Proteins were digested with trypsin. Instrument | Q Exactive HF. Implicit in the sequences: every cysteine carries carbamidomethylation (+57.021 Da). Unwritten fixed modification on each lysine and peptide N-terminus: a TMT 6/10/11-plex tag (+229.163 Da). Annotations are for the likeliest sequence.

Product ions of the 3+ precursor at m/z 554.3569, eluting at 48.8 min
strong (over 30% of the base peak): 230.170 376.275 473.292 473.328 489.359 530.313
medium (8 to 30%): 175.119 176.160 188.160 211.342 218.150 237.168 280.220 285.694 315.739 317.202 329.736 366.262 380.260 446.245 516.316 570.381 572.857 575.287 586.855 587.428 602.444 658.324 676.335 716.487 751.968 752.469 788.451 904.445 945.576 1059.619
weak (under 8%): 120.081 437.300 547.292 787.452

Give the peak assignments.
376.275 y1 +K, 489.359 y2 +I, 602.444 y3 +L, 716.487 y4 +N, 587.428 b1 +K, 329.736 b2(2+) +A, 380.260 b3(2+) +T, 945.576 b5 +AD, 473.292 b5(2+), 1059.619 b6 +N, 530.313 b6(2+), 586.855 b7(2+) +L, 230.170 whole tag

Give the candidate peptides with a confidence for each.
1. KATADNLIK (prob. 99%)

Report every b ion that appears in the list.
b1, b2, b3, b5, b6 and b7.

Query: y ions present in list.
y1, y2, y3 and y4.